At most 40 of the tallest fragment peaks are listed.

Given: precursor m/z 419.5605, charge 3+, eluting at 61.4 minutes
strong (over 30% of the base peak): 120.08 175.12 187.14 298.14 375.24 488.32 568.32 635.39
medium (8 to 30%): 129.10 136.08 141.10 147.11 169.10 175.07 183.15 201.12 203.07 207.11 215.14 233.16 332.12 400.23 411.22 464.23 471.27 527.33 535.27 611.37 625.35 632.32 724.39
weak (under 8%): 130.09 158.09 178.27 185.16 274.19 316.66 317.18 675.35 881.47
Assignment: TLPAEIPAAAM[Oxidation]R
Assignment confidence: 0.90
Modifications: oxidation on M11
Formula: C54H93N15O17S
Error: +0.2 ppm
Cleavages seen: 5 of 11
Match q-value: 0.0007
Measured neutral mass: 1255.660 Da
Stretches of unproven order: T1-L2, P3-I6, A9-M11
Fragment matches: 158.09: y1-17; 175.12: y1; 187.14: a2; 215.14: b2; 316.66: y6(2+); 400.23: y4-64; 464.23: y4; 471.27: y5-64; 535.27: y5; 568.32: y6-64; 632.32: y6

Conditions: Sample details: organism: Cuerna striata; material: spermatostyles (pooled from several males); extract: SDS-PAGE gel slice, in-gel tryptic digest; fraction: gel slice 3. The protease here was trypsin. These spectra were measured on Orbitrap Fusion Lumos.